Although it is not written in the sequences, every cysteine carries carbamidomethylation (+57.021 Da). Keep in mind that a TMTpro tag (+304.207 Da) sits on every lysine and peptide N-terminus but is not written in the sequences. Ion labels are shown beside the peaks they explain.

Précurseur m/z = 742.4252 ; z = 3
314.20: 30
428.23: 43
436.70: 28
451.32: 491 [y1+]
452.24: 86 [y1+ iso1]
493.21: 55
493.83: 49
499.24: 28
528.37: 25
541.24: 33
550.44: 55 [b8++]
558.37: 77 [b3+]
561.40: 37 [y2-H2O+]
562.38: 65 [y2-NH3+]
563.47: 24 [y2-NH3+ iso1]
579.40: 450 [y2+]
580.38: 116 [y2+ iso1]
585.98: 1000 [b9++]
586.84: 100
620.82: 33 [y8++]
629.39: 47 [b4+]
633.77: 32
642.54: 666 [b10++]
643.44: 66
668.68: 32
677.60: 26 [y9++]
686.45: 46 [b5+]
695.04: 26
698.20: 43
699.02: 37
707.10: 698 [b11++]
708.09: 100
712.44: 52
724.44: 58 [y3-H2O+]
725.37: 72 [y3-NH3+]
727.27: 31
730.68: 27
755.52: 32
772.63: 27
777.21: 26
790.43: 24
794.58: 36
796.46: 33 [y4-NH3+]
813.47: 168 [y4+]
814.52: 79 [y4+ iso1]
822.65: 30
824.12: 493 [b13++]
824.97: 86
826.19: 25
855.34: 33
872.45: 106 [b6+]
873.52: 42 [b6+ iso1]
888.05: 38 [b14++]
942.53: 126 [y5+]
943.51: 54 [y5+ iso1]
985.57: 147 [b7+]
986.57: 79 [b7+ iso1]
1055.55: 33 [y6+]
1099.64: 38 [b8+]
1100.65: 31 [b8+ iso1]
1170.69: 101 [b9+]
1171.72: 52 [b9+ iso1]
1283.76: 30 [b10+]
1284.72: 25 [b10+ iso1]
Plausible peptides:
1. GPVAGWINALEAYQK	very high, 99%
Calculated mass: 2224.2501 Da; Share of listed intensity explained: 83%; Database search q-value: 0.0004; Organism: Homo sapiens; Precursor neutral mass: 2224.254 Da

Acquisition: This one is from Homo sapiens. Recorded for this sample: material: retina (macular punch inferior to fovea); mixed in multiplex: post-mortem interval 12 h and 18 h, 7 donors; fraction: high pH fraction 34% acetonitrile. Digestion of the proteins employed trypsin. Recorded with CID fragmentation (instrument: Orbitrap Eclipse). Low-resolution MS/MS; allow 0.5 m/z on fragment masses.